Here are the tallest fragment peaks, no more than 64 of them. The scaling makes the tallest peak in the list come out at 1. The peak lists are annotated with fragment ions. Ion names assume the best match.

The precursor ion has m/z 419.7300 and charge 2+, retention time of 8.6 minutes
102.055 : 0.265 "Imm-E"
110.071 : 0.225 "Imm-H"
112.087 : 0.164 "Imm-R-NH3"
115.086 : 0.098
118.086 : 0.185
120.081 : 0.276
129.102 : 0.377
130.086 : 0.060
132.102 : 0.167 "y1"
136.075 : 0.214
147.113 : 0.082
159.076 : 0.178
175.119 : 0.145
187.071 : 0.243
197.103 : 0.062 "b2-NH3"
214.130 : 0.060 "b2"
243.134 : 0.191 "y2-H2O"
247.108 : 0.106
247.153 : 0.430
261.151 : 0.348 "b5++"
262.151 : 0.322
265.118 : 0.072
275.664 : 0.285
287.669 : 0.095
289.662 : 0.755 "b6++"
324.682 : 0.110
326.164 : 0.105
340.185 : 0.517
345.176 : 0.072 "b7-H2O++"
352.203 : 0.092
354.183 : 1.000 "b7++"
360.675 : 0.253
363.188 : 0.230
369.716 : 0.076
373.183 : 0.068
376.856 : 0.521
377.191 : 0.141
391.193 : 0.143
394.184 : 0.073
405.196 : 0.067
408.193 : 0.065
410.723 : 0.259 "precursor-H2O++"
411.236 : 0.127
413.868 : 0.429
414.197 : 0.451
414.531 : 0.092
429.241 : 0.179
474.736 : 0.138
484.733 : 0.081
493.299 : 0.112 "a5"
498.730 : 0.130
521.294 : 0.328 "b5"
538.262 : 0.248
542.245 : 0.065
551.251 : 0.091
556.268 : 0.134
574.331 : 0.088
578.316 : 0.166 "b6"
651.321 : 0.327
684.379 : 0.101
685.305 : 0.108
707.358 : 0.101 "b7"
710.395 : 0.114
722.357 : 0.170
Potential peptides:
- GRLGHGEL (0.50)
- GRIGHGEL (0.30)
The I/L forms fit the peaks equally well.
Neutral mass: 837.445 Da

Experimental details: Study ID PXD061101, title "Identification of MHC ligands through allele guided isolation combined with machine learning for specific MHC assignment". Sample origin: Homo sapiens. Data were acquired on peptides that had not been treated with a protease. Acquisition details: instrument Q Exactive, fragmentation HCD.